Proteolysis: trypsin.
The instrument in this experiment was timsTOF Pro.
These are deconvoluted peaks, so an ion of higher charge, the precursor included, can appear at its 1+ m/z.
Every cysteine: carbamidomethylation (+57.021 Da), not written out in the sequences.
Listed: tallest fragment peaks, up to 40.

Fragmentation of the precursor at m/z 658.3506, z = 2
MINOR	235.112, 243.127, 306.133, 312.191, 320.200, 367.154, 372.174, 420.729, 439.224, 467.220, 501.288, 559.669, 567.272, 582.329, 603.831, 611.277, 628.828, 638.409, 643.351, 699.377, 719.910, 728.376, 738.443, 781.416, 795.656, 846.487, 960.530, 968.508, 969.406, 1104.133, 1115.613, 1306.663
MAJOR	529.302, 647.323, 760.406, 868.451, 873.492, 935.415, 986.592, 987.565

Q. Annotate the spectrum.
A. 372.174 internal EEL | 647.323 y_5 | 760.406 y_6 | 873.492 y_7 | 1115.613 y_9

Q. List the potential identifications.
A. AEELLLEEIEK
Estimated confidence: firm, 99%

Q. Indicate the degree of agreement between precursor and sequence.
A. The theoretical m/z is 658.3532, which gives an error of -4.0 ppm.